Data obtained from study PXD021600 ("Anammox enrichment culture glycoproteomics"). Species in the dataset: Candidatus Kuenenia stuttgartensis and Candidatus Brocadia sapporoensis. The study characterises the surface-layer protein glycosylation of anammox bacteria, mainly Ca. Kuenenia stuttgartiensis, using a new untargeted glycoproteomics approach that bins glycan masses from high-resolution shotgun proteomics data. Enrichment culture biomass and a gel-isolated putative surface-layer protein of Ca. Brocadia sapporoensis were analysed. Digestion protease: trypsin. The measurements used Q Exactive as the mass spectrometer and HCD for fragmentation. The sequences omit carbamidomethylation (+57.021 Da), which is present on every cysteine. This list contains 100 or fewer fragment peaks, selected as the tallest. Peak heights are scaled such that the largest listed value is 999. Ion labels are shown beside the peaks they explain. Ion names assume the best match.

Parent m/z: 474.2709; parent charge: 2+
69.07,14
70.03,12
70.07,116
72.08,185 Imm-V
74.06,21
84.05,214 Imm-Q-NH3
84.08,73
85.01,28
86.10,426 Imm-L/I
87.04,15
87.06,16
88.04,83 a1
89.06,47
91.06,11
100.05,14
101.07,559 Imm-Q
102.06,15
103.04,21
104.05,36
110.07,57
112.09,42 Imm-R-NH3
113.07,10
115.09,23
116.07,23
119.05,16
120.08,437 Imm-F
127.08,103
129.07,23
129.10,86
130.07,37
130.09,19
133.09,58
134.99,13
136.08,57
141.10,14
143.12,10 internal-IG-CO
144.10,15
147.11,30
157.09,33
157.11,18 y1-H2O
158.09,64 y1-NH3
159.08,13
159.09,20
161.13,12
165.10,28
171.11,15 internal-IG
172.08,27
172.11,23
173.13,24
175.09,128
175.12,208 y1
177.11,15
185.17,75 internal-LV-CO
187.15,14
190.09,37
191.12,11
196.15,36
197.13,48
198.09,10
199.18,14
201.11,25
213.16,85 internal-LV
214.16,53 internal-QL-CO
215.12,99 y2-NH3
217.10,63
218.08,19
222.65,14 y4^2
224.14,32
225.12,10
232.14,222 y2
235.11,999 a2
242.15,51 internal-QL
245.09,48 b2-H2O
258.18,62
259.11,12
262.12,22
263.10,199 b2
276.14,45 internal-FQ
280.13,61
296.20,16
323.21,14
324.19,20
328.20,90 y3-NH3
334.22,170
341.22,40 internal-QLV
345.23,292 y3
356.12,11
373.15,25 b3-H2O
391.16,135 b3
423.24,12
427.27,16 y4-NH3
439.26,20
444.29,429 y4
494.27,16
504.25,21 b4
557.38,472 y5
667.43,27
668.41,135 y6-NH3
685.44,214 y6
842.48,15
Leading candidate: DFQLVIGR - 99%
Mods: none
Chemical formula: C43H70N12O12
Explained intensity: 74%
Bonds covered: 6 of 7
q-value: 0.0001
Precursor neutral mass: 946.527 Da
Order not fixed by the main ion series: D1-F2